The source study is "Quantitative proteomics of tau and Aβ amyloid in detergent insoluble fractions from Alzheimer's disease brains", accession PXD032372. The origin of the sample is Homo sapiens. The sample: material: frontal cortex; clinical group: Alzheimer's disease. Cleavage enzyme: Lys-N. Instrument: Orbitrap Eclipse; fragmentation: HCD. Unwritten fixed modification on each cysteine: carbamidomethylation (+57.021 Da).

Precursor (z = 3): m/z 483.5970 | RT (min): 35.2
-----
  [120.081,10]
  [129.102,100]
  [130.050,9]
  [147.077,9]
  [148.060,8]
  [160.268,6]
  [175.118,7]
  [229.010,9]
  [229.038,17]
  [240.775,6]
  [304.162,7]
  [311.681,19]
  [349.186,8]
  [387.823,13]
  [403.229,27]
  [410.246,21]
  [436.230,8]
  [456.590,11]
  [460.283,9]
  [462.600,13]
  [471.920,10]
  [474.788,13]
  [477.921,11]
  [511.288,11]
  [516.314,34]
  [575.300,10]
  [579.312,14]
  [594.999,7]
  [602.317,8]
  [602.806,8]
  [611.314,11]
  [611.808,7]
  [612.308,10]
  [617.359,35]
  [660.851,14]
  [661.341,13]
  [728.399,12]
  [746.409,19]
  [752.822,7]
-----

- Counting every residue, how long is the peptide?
  Number of residues: 12.

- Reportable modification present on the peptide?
  Yes. Modification list: oxidation on M6.

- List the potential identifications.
  KVKAEM[+15.9949]ETLVRE
Certainty: 99%
Also possible: none

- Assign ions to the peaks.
  130.050 = y1-H2O, 148.060 = y1, 304.162 = y2, 403.229 = y3, 477.921 = prec-NH3+++, 516.314 = y4, 579.312 = y10-CH4SO++, 602.317 = y10-H2O++, 602.806 = y10-NH3++, 611.314 = y10++, 617.359 = y5, 660.851 = y11++, 728.399 = y6-H2O, 746.409 = y6

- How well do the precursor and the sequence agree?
  Theoretical m/z = 483.5974, thus error = -0.9 ppm.

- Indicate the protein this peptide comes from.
  Dihydropyrimidinase-related protein 5 (DPYSL5, Q9BPU6), residues 140 to 151.

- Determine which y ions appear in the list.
  y1, y2, y3, y4, y5, y6, y10 and y11.